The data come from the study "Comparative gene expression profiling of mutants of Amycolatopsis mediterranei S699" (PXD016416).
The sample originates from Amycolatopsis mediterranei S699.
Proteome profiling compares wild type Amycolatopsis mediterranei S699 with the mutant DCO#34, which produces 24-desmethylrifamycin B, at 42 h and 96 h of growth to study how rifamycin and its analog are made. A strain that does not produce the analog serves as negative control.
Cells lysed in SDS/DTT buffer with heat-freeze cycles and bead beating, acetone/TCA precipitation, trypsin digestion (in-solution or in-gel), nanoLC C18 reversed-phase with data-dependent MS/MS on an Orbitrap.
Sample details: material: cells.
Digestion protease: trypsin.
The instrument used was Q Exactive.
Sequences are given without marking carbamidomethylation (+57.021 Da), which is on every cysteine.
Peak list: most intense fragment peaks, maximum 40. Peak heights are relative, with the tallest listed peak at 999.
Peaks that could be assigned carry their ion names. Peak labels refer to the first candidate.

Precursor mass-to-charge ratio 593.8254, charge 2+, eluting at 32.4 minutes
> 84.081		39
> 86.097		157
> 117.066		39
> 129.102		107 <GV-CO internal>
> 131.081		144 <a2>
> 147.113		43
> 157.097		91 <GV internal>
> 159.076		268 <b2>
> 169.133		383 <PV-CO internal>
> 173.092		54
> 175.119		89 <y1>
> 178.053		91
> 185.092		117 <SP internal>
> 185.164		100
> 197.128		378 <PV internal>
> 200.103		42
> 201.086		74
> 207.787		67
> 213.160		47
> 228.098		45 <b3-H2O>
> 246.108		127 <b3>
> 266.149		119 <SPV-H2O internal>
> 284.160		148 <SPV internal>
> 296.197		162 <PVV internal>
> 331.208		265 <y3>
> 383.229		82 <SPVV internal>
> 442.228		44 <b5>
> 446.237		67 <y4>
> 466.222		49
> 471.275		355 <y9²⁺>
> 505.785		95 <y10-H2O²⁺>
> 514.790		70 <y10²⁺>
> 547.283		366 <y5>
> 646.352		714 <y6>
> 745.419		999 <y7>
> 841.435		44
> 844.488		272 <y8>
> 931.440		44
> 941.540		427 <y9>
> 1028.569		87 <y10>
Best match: SASPVVVTDGVR
Confidence: very strong, 99%
Modifications: none | Mass error: +0.8 ppm | Bond coverage: 9 of 11 | Order not shown by the fragments: S1-A2, G10-V11